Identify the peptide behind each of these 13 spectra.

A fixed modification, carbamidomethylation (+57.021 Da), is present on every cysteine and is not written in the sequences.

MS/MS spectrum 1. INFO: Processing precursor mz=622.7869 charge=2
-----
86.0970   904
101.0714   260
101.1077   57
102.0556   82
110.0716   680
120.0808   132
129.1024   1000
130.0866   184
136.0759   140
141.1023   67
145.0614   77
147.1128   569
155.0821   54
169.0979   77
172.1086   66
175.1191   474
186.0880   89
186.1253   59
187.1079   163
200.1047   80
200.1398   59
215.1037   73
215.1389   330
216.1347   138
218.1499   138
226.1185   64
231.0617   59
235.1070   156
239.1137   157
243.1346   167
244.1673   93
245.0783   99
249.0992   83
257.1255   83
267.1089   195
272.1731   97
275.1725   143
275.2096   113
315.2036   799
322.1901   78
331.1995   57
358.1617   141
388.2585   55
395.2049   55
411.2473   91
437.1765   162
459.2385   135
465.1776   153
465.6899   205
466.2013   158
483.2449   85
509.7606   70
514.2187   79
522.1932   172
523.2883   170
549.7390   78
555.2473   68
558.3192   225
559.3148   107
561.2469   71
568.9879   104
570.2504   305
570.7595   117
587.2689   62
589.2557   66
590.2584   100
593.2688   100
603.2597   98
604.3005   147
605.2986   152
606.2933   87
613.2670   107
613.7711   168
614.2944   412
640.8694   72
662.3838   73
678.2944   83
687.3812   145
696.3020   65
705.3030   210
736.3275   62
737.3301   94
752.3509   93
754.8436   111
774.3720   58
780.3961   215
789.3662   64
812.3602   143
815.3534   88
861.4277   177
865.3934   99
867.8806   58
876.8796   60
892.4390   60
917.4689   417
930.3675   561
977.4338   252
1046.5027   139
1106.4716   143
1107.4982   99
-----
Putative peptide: (pyro)-QDTHGVGHDPAK
Probability: 0.99
Competing matches: -
Cleavages seen: 9 of 11 | Order not shown by the fragments: Q1-D2, V6-G7
Interpreted peaks: 129.1024 y1-H2O, 315.2036 y3, 110.0716 imm(H), 147.1128 y1, 930.3675 b9, 917.4689 y9, 101.0714 imm(Q), 780.3961 y8, 465.6899 b9 2+, 130.0866 y1-NH3, 522.1932 b5, 613.7711 parent-H2O 2+, 465.1776 b4, 218.1499 y2, 459.2385 y9 2+, 603.2597 b6-H2O, 815.3534 b8, 606.2933 y6-H2O, 678.2944 b7, 514.2187 b10 2+, 549.7390 b11 2+, 509.7606 y10 2+, 200.1398 y2-H2O, 101.1077 imm(K), 395.2049 int. THGV

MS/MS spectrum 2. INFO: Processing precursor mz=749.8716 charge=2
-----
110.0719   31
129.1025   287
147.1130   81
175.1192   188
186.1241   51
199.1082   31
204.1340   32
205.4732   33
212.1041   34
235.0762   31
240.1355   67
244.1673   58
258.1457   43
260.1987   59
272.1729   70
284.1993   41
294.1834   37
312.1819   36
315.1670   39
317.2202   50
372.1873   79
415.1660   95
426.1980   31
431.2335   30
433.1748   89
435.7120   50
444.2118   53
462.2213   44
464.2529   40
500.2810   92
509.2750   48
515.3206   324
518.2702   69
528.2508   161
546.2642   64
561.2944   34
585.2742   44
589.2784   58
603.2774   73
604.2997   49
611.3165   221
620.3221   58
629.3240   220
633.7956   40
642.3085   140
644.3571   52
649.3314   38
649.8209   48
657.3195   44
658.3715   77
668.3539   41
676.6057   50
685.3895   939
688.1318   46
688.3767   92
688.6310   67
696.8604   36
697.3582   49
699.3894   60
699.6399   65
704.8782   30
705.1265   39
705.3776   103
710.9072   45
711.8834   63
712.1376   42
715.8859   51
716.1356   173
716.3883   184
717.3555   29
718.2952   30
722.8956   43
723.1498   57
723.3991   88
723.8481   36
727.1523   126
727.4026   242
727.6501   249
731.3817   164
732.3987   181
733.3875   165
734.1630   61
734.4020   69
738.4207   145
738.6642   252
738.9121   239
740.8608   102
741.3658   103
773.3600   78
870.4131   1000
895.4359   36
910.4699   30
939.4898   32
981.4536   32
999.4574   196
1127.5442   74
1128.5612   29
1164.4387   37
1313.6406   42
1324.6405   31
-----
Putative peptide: GKGEKEPPSPGMER
Probability: 0.99
Competing matches: -
Cleavages seen: 7 of 13 | Order not shown by the fragments: G1-K2, G3-E4, P8-S9, P10-E13
Interpreted peaks: 870.4131 y8, 611.3165 b6-H2O, 629.3240 b6, 999.4574 y9, 175.1192 y1, 741.3658 parent-NH3 2+, 740.8608 parent-H2O 2+, 415.1660 int. PGME, 500.2810 b5, 372.1873 b4, 773.3600 y7, 1127.5442 y10, 589.2784 y5, 444.2118 int. GEKE, 186.1241 b2, 435.7120 y8 2+, 657.3195 y12 2+, 315.1670 int. KGE, 981.4536 y9-H2O, 1324.6405 b13, 910.4699 b9

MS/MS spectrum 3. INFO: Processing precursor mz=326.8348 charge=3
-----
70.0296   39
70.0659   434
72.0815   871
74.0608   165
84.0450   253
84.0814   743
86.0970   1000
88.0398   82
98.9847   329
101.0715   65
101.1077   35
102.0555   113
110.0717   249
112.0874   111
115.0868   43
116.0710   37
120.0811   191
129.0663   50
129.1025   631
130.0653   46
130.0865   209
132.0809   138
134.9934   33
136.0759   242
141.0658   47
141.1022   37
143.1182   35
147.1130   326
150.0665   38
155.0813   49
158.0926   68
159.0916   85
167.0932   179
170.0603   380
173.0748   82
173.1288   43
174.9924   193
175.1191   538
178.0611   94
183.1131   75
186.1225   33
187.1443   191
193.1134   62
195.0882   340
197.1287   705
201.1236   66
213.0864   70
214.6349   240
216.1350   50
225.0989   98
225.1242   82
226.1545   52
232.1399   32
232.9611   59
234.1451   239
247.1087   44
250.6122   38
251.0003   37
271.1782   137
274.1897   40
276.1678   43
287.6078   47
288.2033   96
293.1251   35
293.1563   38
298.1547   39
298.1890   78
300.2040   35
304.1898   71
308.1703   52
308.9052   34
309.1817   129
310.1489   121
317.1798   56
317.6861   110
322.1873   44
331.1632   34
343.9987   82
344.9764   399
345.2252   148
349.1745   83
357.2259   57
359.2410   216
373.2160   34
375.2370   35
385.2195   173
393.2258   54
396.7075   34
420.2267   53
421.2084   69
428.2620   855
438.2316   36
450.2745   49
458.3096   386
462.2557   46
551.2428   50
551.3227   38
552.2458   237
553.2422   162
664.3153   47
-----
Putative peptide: WKSDLDSK
Probability: 0.99
Competing matches: -
Cleavages seen: 6 of 7 | Order not shown by the fragments: S3-D4
Interpreted peaks: 86.0970 imm(L/I), 84.0814 imm(K-NH3), 129.1025 y1-H2O, 147.1130 y1, 234.1451 y2, 130.0865 y1-NH3, 74.0608 y1 2+, 159.0916 imm(W), 349.1745 y3, 88.0398 imm(D), 158.0926 b2 2+, 216.1350 y2-H2O, 664.3153 y6, 462.2557 y4, 298.1547 b2-NH3, 250.6122 b4-NH3 2+, 101.1077 imm(K), 396.7075 y7 2+, 331.1632 y3-H2O

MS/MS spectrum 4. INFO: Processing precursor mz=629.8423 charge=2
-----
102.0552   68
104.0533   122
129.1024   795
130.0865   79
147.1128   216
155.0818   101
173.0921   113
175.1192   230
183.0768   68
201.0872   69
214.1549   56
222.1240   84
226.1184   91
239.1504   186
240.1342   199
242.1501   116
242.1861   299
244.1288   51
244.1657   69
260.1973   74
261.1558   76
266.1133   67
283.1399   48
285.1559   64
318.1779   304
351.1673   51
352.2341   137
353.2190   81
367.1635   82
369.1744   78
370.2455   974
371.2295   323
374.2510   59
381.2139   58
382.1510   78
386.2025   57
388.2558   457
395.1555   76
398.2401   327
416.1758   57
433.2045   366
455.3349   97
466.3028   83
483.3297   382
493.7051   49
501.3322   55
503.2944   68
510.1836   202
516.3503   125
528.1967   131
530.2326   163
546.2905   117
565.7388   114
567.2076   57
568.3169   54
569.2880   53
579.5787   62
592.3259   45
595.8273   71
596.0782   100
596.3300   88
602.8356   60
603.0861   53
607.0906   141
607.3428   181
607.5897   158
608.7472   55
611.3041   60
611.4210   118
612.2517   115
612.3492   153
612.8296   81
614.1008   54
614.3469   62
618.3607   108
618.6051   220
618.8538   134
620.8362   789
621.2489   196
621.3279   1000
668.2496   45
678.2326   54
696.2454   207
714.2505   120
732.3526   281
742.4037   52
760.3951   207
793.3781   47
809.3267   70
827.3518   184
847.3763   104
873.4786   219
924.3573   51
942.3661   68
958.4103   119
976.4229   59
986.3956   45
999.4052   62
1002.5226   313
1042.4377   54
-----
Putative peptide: QKELEQEAKR
Probability: 0.99
Competing matches: -
Cleavages seen: 6 of 9 | Order not shown by the fragments: Q1-K2, E5-Q6, A8-K9
Interpreted peaks: 621.3279 parent-NH3 2+, 620.8362 parent-H2O 2+, 371.2295 int. KEL, 1002.5226 y8, 175.1192 y1, 873.4786 y7, 760.3951 y6, 240.1342 b2-NH3, 239.1504 b2-H2O, 353.2190 int. KEL-H2O, 369.1744 b3-NH3, 503.2944 y4, 102.0552 imm(E), 611.3041 b5-NH3, 374.2510 y3, 386.2025 b3

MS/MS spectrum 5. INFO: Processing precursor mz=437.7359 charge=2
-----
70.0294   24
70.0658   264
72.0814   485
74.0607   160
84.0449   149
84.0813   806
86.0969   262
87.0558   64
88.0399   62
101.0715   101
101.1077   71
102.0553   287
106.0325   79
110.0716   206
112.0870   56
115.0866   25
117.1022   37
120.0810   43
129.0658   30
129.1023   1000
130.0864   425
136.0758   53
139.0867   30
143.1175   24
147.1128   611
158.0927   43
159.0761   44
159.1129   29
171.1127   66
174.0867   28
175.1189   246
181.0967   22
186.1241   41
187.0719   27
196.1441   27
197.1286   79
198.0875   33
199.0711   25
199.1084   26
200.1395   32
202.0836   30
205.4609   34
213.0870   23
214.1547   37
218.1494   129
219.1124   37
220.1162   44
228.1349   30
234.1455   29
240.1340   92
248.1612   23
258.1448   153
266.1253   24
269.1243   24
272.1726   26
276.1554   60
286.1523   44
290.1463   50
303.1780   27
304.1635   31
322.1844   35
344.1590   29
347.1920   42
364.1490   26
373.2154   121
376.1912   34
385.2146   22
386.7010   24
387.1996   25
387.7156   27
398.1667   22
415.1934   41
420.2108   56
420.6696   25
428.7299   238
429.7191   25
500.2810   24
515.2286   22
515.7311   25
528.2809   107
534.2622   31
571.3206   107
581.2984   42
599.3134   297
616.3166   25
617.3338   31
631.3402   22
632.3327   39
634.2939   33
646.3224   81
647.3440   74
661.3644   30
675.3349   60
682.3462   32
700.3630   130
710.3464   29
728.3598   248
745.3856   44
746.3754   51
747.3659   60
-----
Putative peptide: ERELAEK
Probability: 0.99
Competing matches: -
Cleavages seen: 6 of 6 | Order not shown by the fragments: none
Interpreted peaks: 129.1023 y1-H2O, 84.0813 imm(K-NH3), 147.1128 y1, 130.0864 y1-NH3, 599.3134 b5, 102.0553 a1, 86.0969 imm(L/I), 728.3598 b6, 428.7299 parent-H2O 2+, 258.1448 y2-H2O, 84.0449 imm(E-H2O), 700.3630 a6, 373.2154 y6 2+, 571.3206 a5, 528.2809 b4, 101.1077 imm(K), 276.1554 y2, 112.0870 imm(R-NH3), 286.1523 b2, 347.1920 y3, 581.2984 b5-H2O, 415.1934 b3, 710.3464 b6-H2O, 387.1996 a3, 269.1243 b2-NH3, 500.2810 a4, 398.1667 b3-NH3

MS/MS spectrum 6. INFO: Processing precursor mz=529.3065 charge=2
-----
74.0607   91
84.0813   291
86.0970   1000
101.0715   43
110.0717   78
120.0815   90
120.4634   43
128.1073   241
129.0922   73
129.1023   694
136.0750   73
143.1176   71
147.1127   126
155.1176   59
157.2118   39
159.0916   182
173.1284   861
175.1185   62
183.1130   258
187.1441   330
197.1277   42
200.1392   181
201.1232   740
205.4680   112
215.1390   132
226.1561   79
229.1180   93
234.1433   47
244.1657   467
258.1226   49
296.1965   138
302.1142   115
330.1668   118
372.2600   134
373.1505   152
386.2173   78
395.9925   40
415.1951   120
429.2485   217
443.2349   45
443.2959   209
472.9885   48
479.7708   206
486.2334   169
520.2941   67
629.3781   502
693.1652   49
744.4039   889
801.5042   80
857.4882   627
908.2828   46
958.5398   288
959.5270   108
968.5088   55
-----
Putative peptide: VTLDWAKPK
Probability: 0.99
Competing matches: -
Cleavages seen: 8 of 8 | Order not shown by the fragments: none
Interpreted peaks: 86.0970 imm(L/I), 744.4039 y6, 173.1284 a2, 201.1232 b2, 129.1023 y1-H2O, 857.4882 y7, 629.3781 y5, 244.1657 y2, 187.1441 int. TL-CO, 84.0813 imm(K-NH3), 958.5398 y8, 183.1130 b2-H2O, 429.2485 y7 2+, 443.2959 y4, 479.7708 y8 2+, 159.0916 imm(W), 200.1392 int. AK, 486.2334 int. LDWA, 373.1505 int. DWA, 296.1965 b3-H2O, 372.2600 y3, 215.1390 int. TL, 147.1127 y1, 415.1951 int. LDW, 330.1668 int. TLD, 302.1142 int. DW, 229.1180 int. LD, 74.0607 imm(T), 226.1561 y2-H2O, 386.2173 int. WAK, 258.1226 int. WA, 197.1277 int. TL-H2O

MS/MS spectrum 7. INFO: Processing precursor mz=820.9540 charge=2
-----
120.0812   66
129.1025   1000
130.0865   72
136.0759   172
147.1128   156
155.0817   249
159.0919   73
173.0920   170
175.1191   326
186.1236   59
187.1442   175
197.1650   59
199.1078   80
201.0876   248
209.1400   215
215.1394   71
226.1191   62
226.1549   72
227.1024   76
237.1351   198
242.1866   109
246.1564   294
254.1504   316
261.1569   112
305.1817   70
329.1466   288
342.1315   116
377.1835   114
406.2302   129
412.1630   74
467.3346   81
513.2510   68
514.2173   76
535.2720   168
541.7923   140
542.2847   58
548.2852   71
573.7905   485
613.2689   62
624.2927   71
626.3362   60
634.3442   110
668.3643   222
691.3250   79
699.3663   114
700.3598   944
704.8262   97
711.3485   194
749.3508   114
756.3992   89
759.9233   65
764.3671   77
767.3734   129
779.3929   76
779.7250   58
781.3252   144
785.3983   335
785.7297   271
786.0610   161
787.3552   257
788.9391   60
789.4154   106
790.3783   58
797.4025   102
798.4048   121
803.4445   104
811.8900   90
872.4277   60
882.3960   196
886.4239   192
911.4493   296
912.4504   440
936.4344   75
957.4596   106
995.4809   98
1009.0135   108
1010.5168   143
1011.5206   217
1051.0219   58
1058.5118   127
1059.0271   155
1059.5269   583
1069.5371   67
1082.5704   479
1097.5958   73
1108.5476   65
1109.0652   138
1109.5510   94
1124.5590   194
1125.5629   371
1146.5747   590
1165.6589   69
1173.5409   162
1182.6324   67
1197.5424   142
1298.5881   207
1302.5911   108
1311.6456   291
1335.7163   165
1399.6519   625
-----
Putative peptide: KIPGVPIM(ox)YISNHR
Probability: 0.99
Competing matches: -
Cleavages seen: 6 of 13 | Order not shown by the fragments: K1-I2, P3-V5, P6-I7, M8-Y9, S11-H13
Interpreted peaks: 700.3598 y12 2+, 1146.5747 y9, 573.7905 y9 2+, 1082.5704 y9-CH4SO, 175.1191 y1, 668.3643 y12-CH4SO 2+, 136.0759 imm(Y), 1335.7163 y12-CH4SO, 541.7923 y9-CH4SO 2+, 242.1866 b2, 936.4344 y7, 513.2510 y4, 626.3362 y5

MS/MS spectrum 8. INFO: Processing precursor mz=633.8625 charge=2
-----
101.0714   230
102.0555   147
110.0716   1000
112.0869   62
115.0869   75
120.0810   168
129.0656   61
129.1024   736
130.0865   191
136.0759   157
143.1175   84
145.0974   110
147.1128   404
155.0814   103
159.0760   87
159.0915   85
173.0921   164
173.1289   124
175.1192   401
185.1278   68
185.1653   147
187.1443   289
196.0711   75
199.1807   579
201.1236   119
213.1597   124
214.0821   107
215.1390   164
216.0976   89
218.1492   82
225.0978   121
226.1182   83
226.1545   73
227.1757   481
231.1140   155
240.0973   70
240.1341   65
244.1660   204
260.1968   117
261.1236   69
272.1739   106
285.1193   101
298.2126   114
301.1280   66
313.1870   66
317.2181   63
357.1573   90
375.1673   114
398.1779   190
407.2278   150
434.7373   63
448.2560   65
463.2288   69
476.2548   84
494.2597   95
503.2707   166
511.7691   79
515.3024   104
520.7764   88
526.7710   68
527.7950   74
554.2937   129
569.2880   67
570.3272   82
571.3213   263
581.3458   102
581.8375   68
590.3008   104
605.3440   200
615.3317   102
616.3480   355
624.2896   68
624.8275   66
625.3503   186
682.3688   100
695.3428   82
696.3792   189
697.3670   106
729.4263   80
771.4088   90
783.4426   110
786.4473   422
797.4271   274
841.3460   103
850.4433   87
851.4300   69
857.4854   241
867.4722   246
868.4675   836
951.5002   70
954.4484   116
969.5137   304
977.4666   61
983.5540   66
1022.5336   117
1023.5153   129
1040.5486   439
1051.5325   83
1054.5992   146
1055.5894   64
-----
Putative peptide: LLATATANGHGLK
Probability: 0.99
Competing matches: -
Cleavages seen: 8 of 12 | Order not shown by the fragments: A7-H10
Interpreted peaks: 110.0716 imm(H), 868.4675 y9, 129.1024 y1-H2O, 199.1807 a2, 227.1757 b2, 1040.5486 y11, 147.1128 y1, 969.5137 y10, 797.4271 y8, 130.0865 y1-NH3, 696.3792 y7, 1023.5153 y11-NH3, 1022.5336 y11-H2O, 260.1968 y2, 298.2126 b3, 520.7764 y11 2+, 476.2548 y10-H2O 2+, 511.7691 y11-H2O 2+, 951.5002 y10-H2O, 851.4300 y9-NH3, 317.2181 y3, 434.7373 y9 2+

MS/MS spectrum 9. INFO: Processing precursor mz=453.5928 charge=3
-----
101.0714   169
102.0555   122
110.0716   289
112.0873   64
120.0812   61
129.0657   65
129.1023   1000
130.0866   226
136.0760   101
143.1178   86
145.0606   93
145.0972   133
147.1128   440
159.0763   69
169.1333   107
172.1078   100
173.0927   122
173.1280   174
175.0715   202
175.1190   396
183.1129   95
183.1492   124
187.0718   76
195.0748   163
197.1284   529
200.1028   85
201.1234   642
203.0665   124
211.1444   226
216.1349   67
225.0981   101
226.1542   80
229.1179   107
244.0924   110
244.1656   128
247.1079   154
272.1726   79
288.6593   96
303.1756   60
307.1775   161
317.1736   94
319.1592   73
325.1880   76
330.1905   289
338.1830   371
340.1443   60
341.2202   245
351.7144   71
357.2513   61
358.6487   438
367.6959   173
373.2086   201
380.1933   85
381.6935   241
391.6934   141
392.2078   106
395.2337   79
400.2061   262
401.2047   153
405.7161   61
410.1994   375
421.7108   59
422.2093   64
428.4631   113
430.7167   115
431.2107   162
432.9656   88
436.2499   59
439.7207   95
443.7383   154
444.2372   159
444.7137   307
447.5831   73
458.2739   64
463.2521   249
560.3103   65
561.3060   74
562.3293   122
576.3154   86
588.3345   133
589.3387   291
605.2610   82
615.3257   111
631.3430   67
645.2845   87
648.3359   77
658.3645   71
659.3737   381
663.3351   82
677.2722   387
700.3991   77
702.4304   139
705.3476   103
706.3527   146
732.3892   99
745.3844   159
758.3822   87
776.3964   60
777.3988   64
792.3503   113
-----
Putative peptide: KKPSSATPVATSGK
Probability: 0.85
Competing matches: ATSLQAKAEKSPK 0.05
Cleavages seen: 4 of 13 | Order not shown by the fragments: P3-T7, P8-V9, A10-G13
Interpreted peaks (best match): 129.1023 b2 2+, 147.1128 y1, 659.3737 y7, 330.1905 y7 2+, 463.2521 y5, 130.0866 y1-NH3, 700.3991 b7

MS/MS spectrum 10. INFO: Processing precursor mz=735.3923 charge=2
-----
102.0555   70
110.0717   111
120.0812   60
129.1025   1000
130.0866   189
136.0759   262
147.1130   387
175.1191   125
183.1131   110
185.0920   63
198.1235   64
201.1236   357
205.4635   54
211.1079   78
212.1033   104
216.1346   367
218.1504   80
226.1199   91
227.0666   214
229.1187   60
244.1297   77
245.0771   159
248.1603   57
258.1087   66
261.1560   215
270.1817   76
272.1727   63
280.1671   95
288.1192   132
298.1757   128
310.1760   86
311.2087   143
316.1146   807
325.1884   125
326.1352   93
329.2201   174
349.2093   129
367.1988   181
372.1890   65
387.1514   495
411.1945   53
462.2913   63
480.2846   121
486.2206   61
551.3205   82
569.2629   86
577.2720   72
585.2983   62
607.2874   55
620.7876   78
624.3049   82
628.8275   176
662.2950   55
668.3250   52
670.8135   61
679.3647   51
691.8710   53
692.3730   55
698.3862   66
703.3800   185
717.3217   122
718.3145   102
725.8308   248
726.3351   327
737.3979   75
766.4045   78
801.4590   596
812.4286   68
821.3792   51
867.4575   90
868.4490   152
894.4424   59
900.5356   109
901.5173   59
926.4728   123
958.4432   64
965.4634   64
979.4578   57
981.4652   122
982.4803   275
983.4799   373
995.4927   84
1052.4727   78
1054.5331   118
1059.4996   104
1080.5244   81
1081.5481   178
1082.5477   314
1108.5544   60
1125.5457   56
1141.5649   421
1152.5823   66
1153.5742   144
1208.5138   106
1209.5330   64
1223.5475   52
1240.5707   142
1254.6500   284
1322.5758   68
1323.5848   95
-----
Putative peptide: SKLSQNNFALGYK
Probability: 0.99
Competing matches: -
Cleavages seen: 12 of 12 | Order not shown by the fragments: none
Interpreted peaks: 129.1025 y1-H2O, 1141.5649 y10, 147.1130 y1, 216.1346 b2, 1254.6500 y11, 136.0759 imm(Y), 130.0866 y1-NH3, 367.1988 y3, 329.2201 b3, 311.2087 b3-H2O, 926.4728 y8, 480.2846 y4, 1054.5331 y9, 310.1760 y2, 551.3205 y5, 812.4286 y7, 698.3862 y6, 198.1235 b2-H2O, 120.0812 imm(F), 692.3730 y12 2+ isotope, 691.8710 y12 2+

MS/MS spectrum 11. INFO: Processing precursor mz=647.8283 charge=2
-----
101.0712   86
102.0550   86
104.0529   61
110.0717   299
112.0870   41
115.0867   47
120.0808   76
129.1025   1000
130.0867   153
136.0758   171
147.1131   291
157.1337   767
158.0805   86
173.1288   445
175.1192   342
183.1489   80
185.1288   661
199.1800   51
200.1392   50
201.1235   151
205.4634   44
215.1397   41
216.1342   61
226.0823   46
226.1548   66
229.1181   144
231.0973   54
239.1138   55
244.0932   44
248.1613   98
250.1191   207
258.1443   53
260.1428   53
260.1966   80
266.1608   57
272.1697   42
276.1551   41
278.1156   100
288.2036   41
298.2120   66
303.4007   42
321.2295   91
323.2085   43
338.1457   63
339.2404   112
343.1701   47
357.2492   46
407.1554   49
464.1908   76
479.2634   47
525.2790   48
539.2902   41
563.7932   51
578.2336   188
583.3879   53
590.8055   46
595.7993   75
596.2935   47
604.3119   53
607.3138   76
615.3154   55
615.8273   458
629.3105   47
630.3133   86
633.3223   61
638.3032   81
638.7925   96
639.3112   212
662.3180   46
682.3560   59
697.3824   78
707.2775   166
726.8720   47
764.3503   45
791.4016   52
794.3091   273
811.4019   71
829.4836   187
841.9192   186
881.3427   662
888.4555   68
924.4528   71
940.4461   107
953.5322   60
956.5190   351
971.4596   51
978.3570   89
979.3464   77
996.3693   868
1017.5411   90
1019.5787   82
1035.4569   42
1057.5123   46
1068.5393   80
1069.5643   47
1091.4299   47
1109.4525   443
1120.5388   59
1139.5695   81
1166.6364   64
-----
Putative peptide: NYEVRPEM(ox)LK
Probability: 0.90
Competing matches: -
Cleavages seen: 6 of 9 | Order not shown by the fragments: V4-R5, P6-M8
Interpreted peaks: 129.1025 y1-H2O, 615.8273 parent-CH4SO 2+, 147.1131 y1, 639.3112 parent-NH3 2+, 250.1191 a2, 136.0758 imm(Y), 130.0867 y1-NH3, 278.1156 b2, 1017.5411 y8, 102.0550 imm(E), 260.1966 y2, 633.3223 y5, 104.0529 imm(M), 615.3154 y5-H2O, 971.4596 b8-CH4SO, 407.1554 b3, 590.8055 y9 2+, 1035.4569 b8, 112.0870 imm(R-NH3)

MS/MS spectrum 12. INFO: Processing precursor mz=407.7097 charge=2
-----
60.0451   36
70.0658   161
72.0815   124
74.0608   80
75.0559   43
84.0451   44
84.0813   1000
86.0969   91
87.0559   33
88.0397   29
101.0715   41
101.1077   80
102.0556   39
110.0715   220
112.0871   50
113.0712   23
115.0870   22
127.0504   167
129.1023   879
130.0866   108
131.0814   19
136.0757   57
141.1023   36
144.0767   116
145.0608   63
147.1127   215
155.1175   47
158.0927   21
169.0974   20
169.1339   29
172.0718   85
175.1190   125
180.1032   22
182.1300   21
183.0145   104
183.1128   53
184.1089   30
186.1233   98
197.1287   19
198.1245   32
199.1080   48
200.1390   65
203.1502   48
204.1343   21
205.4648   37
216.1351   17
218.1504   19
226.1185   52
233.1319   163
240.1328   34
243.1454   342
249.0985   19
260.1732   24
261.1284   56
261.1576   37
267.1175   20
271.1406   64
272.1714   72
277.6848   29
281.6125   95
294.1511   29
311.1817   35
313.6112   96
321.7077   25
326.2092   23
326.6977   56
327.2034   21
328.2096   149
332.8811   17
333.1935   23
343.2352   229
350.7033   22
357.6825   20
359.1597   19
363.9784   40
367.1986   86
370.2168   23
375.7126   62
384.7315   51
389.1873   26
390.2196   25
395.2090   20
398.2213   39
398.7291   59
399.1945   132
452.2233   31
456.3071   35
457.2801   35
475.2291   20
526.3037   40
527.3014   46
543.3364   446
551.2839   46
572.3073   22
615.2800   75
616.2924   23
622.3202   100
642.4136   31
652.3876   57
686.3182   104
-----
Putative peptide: KAYSM(ox)AK
Probability: 0.90
Competing matches: -
Cleavages seen: 4 of 6 | Order not shown by the fragments: Y3-M5
Interpreted peaks: 84.0813 imm(K-NH3), 129.1023 y1-H2O, 147.1127 y1, 399.1945 parent-NH3 2+, 130.0866 y1-NH3, 686.3182 y6, 622.3202 y6-CH4SO, 101.1077 a1, 615.2800 y5, 200.1390 b2, 375.7126 parent-CH4SO 2+, 136.0757 imm(Y), 183.1128 b2-NH3, 551.2839 y5-CH4SO, 60.0451 imm(S), 182.1300 b2-H2O, 218.1504 y2

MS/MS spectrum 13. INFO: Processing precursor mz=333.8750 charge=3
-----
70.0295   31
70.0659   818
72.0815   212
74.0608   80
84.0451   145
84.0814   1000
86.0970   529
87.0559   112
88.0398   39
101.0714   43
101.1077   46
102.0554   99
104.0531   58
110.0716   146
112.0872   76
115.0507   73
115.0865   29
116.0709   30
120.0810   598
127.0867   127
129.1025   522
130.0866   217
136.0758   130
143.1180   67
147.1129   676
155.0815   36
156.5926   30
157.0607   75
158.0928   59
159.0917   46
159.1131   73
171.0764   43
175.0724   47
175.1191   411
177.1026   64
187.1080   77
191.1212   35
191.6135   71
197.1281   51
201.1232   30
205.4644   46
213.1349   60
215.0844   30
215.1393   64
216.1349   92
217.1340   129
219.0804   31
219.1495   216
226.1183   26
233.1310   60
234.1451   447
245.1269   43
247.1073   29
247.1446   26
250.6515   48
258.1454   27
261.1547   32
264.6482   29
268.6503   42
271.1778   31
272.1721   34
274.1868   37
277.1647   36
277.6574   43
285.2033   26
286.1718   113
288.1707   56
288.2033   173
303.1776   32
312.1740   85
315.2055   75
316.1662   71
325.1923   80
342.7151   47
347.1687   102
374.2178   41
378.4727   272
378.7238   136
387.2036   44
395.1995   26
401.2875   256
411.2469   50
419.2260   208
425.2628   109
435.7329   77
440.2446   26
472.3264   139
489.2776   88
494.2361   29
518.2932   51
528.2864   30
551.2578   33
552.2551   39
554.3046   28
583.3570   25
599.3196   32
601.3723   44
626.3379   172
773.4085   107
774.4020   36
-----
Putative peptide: RKNEALIR
Probability: 0.99
Competing matches: -
Cleavages seen: 6 of 7 | Order not shown by the fragments: R1-K2
Interpreted peaks: 84.0814 imm(K-NH3), 86.0970 imm(L/I), 175.1191 y1, 401.2875 y3, 288.2033 y2, 84.0451 imm(E-H2O), 472.3264 y4, 87.0559 imm(N), 102.0554 imm(E), 112.0872 imm(R-NH3), 191.6135 b3-NH3 2+, 158.0928 y1-NH3, 101.1077 imm(K), 601.3723 y5, 191.1212 b3-H2O 2+, 271.1778 y2-NH3, 528.2864 b4, 264.6482 b4 2+, 285.2033 b2, 583.3570 y5-H2O

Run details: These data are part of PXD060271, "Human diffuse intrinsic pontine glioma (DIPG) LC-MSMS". Organism of origin: Homo sapiens. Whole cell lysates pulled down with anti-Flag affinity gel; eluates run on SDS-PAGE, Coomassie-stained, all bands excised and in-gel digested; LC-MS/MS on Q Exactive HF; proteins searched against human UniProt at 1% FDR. Proteins were subjected to digestion with trypsin. Tandem mass spectra were obtained on Q Exactive HF by means of HCD fragmentation.